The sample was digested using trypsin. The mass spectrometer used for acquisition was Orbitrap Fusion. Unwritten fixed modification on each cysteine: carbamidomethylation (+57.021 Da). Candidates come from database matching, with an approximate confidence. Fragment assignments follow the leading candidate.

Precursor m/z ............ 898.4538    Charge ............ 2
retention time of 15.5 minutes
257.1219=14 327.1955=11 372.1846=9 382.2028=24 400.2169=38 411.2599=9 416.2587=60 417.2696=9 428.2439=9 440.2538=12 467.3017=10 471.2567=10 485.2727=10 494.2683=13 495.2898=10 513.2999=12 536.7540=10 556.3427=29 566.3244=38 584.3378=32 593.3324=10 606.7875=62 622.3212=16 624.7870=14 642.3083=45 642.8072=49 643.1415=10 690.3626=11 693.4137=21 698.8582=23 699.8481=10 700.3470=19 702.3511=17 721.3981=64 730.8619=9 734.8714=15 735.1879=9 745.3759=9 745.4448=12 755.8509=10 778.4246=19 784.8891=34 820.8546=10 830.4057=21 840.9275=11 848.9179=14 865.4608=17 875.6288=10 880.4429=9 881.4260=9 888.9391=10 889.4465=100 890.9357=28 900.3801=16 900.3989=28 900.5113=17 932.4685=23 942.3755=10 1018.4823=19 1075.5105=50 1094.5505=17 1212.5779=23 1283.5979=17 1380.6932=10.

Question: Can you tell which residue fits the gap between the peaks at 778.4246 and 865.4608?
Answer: Peak-to-peak difference 87.0362; matches serine (S), residue mass 87.0320.

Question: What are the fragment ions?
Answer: {"y3": 416.26, "y6": 702.35, "y8": 830.41, "y10": 1018.48, "y11": 1075.51, "y12": 1212.58, "y12^2": 606.79, "y13": 1283.60, "y13^2": 642.31, "y14^2": 698.86, "y16^2": 784.89, "y18^2": 848.92, "b5": 400.22, "b6": 513.30, "b7": 584.34, "b8": 721.40, "b9": 778.42, "b10": 865.46, "b13": 1094.55, "b5-18": 382.20, "b6-18": 495.29, "b7-18": 566.32, "a7": 556.34, "prec-18^2": 889.45, "y13^2+i": 642.81}

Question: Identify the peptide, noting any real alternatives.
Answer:
1. VGATAIAHGSTGAGNDQIR	99%